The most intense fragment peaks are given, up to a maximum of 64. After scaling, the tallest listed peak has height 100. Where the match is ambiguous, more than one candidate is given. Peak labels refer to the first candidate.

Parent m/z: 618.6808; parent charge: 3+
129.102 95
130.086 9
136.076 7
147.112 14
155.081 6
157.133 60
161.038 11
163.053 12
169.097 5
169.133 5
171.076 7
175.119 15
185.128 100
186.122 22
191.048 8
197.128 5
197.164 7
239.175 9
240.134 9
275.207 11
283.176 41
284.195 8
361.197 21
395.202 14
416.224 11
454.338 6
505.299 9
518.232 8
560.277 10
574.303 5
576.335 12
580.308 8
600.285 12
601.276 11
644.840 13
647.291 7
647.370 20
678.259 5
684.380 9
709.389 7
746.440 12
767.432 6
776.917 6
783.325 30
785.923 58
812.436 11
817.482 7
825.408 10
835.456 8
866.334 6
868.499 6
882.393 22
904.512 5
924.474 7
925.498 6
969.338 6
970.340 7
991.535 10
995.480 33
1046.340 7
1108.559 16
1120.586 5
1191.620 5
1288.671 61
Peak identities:
147.112 → y1
275.207 → y2
505.299 → y4
576.335 → y5
647.370 → y6
746.440 → y7
817.482 → y8
904.512 → y9
991.535 → y10
1120.586 → y11
1191.620 → y12
1288.671 → y13
644.840 → y13++
785.923 → y16++
835.456 → y17++
185.128 → b2
284.195 → b3
129.102 → y1-H2O
130.086 → y1-NH3
776.917 → y16-H2O++
157.133 → a2
155.081 → int. PG
169.097 → int. PA
169.133 → int. VP-CO
186.122 → int. GK
197.128 → int. VP
283.176 → int. PGK
580.308 → int. PGKPAE
Leading candidate: ALVPGKPAESSAVAATEKK
Reliability: 0.99
Elemental formula: C81H140N22O27 | Mass error: -2.8 ppm | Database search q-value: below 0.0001 | Neutral mass: 1853.021 Da

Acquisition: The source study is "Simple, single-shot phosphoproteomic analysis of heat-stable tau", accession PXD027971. Organisms in this study: Macaca mulatta and Rattus norvegicus. Conditions of this sample: material: dorsolateral prefrontal cortex; time: 28.6 years of age; age group: aged; extract: heat-stable fraction, total lysate (unenriched). Protease for the digest: trypsin. Instrument for these spectra: Q Exactive.